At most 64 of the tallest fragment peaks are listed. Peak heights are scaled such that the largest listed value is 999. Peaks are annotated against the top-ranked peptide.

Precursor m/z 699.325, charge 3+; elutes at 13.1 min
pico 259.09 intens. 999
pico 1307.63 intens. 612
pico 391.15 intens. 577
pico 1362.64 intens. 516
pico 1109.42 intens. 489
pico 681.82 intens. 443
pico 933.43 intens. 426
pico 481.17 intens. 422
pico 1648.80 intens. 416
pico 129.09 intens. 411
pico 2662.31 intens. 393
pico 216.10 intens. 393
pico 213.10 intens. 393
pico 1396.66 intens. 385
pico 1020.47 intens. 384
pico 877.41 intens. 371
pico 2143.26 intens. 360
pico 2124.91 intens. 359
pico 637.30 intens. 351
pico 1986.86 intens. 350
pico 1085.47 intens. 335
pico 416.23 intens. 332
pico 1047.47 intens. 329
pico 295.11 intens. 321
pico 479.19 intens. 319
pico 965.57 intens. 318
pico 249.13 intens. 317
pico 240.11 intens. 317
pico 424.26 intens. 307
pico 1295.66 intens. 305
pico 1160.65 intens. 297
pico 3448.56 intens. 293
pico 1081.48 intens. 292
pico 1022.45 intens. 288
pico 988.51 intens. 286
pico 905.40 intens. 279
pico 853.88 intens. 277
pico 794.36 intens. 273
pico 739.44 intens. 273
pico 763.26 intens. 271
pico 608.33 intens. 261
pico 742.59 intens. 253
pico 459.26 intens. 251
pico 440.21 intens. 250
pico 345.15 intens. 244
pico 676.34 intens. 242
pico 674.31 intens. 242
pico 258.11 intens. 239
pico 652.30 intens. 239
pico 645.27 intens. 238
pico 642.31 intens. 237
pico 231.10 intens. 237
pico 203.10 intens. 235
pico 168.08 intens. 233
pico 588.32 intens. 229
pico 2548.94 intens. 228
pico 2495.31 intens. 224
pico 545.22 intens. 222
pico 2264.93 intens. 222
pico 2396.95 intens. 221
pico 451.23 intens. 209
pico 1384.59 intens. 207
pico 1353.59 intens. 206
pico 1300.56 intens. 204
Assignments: 933.43 [b8]; 1020.47 [b9]; 1362.64 [b12]; 681.82 [b12^2]; 853.88 [b15^2]; 259.09 [y2-H2O]; 216.10 [a2]
Sequence: DQM(ox)AQKSQSTQISQELEE
Probability: 0.60

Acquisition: Sample origin: Homo sapiens. Sample conditions: run type: fraction series; strain: IHW09013; material: HLA-homozygous B lymphoblastoid cells; medium: RPMI with 15% fetal bovine serum and sodium pyruvate; extract: HLA-DQ-bound peptides (SPVL3 antibody affinity eluate); fraction: RP-HPLC fraction 18. Was there a digestion step? No, the peptides were measured without protease treatment. Spectra from TripleTOF 5600.